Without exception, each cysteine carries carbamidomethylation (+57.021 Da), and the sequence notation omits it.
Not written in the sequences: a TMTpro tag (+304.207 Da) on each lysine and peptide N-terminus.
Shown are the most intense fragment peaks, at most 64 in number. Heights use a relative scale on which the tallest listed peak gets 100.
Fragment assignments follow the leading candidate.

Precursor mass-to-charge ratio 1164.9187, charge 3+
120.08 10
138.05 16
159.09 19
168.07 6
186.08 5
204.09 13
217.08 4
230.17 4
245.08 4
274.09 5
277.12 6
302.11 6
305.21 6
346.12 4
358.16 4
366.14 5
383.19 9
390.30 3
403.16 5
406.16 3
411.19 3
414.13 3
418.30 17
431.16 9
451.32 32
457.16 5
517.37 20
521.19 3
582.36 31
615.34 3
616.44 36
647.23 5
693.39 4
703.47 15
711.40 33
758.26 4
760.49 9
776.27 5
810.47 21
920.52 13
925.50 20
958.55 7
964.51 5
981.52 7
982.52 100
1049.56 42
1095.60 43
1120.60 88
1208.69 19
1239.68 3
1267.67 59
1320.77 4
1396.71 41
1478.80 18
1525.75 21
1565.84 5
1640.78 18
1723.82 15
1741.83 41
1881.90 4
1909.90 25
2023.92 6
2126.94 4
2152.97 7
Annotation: 120.08 (Imm-F), 159.09 (Imm-W), 217.08 (int(DT)), 245.08 (int(ED)), 277.12 (int(FE)), 302.11 (int(WD)), 305.21 (cleaved tag), 346.12 (int(EDT)), 358.16 (int(DEL)), 390.30 (a1), 403.16 (int(DTW)), 406.16 (int(FEE)), 418.30 (b1), 431.16 (int(WDE)), 451.32 (y1), 517.37 (b2), 521.19 (int(FEED)), 582.36 (y2), 616.44 (b3), 693.39 (y3-H2O), 703.47 (b4), 711.40 (y3), 760.49 (b5), 810.47 (y4), 920.52 (b6), 925.50 (y5), 964.51 (y6-H2O), 982.52 (y6), 1049.56 (b7), 1095.60 (y7), 1120.60 (b8), 1208.69 (y8), 1239.68 (a9), 1267.67 (b9), 1396.71 (b10), 1525.75 (b11), 1565.84 (y11), 1640.78 (b12), 1723.82 (b13-H2O), 1741.83 (b13), 1909.90 (b14-H2O)
Putative IDs:
1. IVVSGCEAFEEDTWDELLIGDVEMK	99%
Formula: C142[13C]14H244N30[15N]4O51S2
Calculated monoisotopic mass: 3491.7337 Da
Error: +0.2 ppm
Intensity explained: 85%
Cleavages seen: 22 of 24
Observed mass: 3491.734 Da
Cleavage: one end was not made by the enzyme
Order not fixed by the main ion series: D15-L17

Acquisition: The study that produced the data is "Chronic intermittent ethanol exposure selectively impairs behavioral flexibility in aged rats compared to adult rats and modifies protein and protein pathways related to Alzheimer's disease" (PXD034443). Sample species: Rattus norvegicus. Sample conditions: material: hippocampus; time: young adult (8 weeks old at start); tmt mix: ethanol gavage and water gavage rats; fraction: 17. Protein digestion was performed with trypsin. For these measurements the instrument was Q Exactive HF.